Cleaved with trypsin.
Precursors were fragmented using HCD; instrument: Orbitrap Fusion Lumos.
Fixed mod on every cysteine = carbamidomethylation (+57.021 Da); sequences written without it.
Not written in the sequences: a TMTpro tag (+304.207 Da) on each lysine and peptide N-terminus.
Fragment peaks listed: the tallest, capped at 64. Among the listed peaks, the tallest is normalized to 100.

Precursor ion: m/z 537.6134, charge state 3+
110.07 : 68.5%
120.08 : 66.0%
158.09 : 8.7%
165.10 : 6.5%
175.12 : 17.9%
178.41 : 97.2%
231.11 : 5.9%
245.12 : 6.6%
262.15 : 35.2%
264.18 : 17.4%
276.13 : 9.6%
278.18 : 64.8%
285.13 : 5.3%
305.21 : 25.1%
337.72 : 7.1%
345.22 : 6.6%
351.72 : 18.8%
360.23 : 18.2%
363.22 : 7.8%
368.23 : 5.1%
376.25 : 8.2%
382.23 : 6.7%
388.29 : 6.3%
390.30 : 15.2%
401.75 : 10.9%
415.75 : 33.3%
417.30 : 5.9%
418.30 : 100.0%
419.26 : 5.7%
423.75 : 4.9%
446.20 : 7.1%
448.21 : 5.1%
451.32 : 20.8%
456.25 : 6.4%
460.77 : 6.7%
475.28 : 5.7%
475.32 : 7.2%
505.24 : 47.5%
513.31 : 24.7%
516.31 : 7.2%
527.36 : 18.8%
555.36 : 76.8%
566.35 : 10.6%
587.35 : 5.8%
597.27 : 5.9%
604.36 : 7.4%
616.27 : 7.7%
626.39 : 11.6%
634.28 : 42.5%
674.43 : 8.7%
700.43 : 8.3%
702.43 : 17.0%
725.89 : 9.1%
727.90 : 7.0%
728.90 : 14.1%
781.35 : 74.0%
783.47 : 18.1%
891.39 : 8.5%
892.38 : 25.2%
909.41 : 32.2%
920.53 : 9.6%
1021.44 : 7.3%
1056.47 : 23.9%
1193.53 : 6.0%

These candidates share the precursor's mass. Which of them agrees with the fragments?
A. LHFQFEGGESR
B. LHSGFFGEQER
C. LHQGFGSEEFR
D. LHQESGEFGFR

(A)
Count of matched b and y ions: 16 for A, 8 for B, 7 for C and 7 for D.

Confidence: 0.99
Peaks accounted for: 418.30 -> b1, 555.36 -> b2, 781.35 -> y7, 110.07 -> imm. H, 120.08 -> imm. F, 278.18 -> b2^2, 505.24 -> y5, 634.28 -> y6, 262.15 -> y2, 415.75 -> b4^2, 909.41 -> y8, 892.38 -> y8-17, 305.21 -> intact tag, 1056.47 -> y9, 351.72 -> b3^2, 527.36 -> a2, 175.12 -> y1, 702.43 -> b3, 390.30 -> a1, 276.13 -> internal-FQ, 674.43 -> a3, 158.09 -> y1-17, 891.39 -> y8-18, 616.27 -> y6-18, 446.20 -> y8-18^2, 245.12 -> y2-17, 1193.53 -> y10, 597.27 -> y10^2, 285.13 -> internal-HF, 448.21 -> y4
Likely interfering peptide: AHIHM(+15.99)LLEGLR, charge 3, m/z 537.31; its peaks: 345.22 -> y3, 513.31 -> b2, 587.35 -> y5, 626.39 -> b3, 700.43 -> y6